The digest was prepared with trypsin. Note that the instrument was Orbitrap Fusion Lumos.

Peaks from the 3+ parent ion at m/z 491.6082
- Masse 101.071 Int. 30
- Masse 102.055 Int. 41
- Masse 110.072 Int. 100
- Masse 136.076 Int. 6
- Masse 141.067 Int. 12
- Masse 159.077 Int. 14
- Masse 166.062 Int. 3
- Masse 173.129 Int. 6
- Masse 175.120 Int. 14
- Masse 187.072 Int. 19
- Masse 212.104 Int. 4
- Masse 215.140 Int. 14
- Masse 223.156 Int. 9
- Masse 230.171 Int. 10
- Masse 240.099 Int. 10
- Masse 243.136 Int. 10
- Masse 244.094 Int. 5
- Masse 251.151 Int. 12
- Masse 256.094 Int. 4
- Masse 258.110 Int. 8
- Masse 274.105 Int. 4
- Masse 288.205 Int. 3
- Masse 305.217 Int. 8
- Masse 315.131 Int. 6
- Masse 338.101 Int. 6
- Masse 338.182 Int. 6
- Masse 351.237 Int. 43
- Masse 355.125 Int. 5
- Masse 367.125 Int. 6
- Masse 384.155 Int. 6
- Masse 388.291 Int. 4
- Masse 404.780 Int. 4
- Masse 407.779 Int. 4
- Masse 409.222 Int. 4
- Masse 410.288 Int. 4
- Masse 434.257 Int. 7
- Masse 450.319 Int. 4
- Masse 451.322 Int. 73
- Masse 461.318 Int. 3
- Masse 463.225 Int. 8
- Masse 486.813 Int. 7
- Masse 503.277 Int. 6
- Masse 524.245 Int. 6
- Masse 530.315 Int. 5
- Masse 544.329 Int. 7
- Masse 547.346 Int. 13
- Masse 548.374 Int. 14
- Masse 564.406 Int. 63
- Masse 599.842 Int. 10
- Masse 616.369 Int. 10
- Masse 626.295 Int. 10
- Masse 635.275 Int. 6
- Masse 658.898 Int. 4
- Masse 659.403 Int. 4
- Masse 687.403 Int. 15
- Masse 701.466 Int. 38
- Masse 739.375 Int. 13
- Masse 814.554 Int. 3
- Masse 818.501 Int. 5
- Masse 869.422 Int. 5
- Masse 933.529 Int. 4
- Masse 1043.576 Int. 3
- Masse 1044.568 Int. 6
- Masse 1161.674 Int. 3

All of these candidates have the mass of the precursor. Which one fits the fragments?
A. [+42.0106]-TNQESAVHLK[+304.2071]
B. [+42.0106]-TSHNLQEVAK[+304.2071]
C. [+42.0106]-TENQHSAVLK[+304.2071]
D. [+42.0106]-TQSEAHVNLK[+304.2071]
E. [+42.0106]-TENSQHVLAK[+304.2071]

Select A ([+42.0106]-TNQESAVHLK[+304.2071]). How many b and y ions match? 6 for A, 1 for B, 2 for C, 2 for D and 1 for E.

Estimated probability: 98%
Assigned peaks: 101.071 (Q immonium), 102.055 (E immonium), 110.072 (H immonium), 141.067 (internal SA-H2O), 159.077 (internal SA), 223.156 (internal HL-CO), 240.099 (b2-H2O), 251.151 (internal HL), 258.110 (b2), 305.217 (intact tag), 351.237 (y3^2+), 451.322 (y1), 544.329 (y7^2+), 564.406 (y2), 599.842 (y8-NH3^2+), 701.466 (y3)